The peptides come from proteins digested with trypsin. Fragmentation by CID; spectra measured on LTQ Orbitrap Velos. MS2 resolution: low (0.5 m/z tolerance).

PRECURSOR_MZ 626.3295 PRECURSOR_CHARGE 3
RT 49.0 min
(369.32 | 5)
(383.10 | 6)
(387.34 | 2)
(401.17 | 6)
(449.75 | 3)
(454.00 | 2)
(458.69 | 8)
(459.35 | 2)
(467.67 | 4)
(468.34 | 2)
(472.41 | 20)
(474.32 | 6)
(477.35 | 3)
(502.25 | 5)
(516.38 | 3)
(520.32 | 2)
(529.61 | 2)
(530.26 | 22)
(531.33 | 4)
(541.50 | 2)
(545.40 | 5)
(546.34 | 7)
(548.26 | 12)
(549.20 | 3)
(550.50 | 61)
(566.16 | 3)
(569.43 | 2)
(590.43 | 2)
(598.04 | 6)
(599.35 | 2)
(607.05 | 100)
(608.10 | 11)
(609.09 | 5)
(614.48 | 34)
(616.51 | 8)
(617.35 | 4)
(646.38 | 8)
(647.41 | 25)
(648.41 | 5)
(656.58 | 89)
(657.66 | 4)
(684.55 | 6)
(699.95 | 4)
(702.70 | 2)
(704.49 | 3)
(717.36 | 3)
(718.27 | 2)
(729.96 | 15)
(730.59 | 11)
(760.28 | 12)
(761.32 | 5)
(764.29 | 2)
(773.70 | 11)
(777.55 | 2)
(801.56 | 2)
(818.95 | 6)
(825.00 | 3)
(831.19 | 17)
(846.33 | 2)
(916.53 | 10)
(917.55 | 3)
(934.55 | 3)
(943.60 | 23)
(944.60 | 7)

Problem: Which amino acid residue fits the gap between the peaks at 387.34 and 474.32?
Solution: With a residue mass of 87.03, serine (S) matches the gap of 86.98.

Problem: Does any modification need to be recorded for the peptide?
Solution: None.

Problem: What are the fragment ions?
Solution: 387.34 -> y3 +VIR, 474.32 -> y4 +S, 545.40 -> y5 +A, 646.38 -> y6 +T, 717.36 -> y7 +A, 846.33 -> y8 +E, 943.60 -> y9 +P, 472.41 -> y9++, 550.50 -> y10++ +R, 607.05 -> y11++ +L, 656.58 -> y12++ +V, 729.96 -> y13++ +F, 773.70 -> y14++ +S, 831.19 -> y15++ +D, 566.16 -> b5, 934.55 -> b8 +VLR, 548.26 -> b5-H2O, 760.28 -> b7-H2O, 916.53 -> b8-H2O, 647.41 -> y12-H2O++ or b6-H2O, 549.20 -> b5-H2O iso1, 761.32 -> b7-H2O iso1, 917.55 -> b8-H2O iso1, 944.60 -> y9 iso1

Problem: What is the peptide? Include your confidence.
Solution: {"ESDSFVLRPEATASVIR": 0.99}

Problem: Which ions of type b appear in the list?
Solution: b5 and b8.

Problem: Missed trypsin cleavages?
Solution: There are none.

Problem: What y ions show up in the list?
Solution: y3, y4, y5, y6, y7, y8, y9, y10, y11, y12, y13, y14 and y15.